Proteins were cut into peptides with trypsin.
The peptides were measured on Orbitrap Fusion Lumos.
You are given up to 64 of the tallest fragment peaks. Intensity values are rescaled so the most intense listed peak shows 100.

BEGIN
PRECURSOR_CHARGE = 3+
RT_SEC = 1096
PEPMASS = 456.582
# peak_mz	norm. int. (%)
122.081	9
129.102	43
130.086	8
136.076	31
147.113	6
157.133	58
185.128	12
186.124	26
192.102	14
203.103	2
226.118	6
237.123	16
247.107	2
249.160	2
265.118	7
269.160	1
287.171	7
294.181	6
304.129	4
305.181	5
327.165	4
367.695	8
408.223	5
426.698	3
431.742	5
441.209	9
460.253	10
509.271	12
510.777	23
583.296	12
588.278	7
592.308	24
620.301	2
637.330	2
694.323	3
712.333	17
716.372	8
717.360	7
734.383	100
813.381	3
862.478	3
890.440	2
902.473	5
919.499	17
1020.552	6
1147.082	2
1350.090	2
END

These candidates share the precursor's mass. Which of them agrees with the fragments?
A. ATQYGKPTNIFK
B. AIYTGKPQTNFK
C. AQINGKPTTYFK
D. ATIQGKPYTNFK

Candidate B. Tally of matched b and y ions: 2 for A, 15 for B, 2 for C and 4 for D.

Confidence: 99%
Peak annotations: [(129.10, "y1-H2O"), (130.09, "y1-NH3"), (136.08, "Imm-Y"), (147.11, "y1"), (157.13, "a2"), (185.13, "b2"), (186.12, "internal-GK"), (226.12, "internal-PQ"), (237.12, "internal-YT-CO"), (247.11, "internal-YT-H2O"), (265.12, "internal-YT"), (269.16, "internal-TGK-H2O"), (287.17, "internal-TGK"), (294.18, "y2"), (327.17, "internal-PQT"), (367.70, "y6^2"), (408.22, "y3"), (431.74, "y7^2"), (441.21, "internal-PQTN"), (460.25, "y8^2"), (509.27, "y4"), (510.78, "y9^2"), (588.28, "internal-PQTNF"), (592.31, "y10^2"), (620.30, "y5-NH3"), (637.33, "y5"), (716.37, "y6-H2O"), (717.36, "y6-NH3"), (734.38, "y6"), (862.48, "y7"), (902.47, "y8-NH3"), (919.50, "y8"), (1020.55, "y9")]